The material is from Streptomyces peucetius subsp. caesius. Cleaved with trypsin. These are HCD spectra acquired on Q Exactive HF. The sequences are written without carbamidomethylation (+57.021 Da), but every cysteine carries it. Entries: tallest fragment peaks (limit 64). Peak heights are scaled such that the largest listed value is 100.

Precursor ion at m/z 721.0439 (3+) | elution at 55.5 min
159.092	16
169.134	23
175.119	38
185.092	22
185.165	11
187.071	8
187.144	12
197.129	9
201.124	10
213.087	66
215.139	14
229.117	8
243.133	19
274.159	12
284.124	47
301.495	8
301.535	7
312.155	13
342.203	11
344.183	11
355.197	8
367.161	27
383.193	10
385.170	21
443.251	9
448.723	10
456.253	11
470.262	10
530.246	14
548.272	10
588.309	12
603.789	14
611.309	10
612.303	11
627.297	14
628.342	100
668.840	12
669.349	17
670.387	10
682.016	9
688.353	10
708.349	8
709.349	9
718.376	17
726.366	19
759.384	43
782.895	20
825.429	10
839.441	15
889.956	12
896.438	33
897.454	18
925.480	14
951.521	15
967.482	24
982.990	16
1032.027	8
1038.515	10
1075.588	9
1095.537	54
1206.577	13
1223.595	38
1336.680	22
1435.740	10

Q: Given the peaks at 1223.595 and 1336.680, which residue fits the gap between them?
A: The match is leucine or isoleucine (L/I): gap 113.085, residue mass 113.084.

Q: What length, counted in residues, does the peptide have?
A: 20 amino acid residues.

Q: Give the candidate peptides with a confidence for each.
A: VPDATLEVIQGAAHMPNLER
Reliability: almost certain

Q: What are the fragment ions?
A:
a2 169.13
y1 175.12
int PD-CO 185.09
int DA 187.07
int TL-CO 187.14
b2 197.13
int EV-CO 201.12
int PD 213.09
int TL 215.14
int EV 229.12
int LE 243.13
int PDA 284.12
b3 312.16
int LEV 342.20
int TLE 344.18
a4 355.20
b4 383.19
int PDAT 385.17
int TLEV 443.25
y7(2+) 448.72
int EVIQ 470.26
y10(2+) 548.27
y11-NH3(2+) 603.79
y5-NH3 611.31
y11(2+) 612.30
int PDATLE 627.30
y5 628.34
y12(2+) 668.84
b7-H2O 708.35
y13(2+) 718.38
b7 726.37
y6 759.38
y14(2+) 782.90
b8 825.43
y15(2+) 839.44
y16(2+) 889.96
y7 896.44
y17(2+) 925.48
y8 967.48
y18(2+) 982.99
y9 1038.52
y10 1095.54
y11-NH3 1206.58
y11 1223.60
y12 1336.68
y13 1435.74

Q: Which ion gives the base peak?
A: Peak m/z 628.342 -> y5: the last 5 residues (PNLER), charge 1+.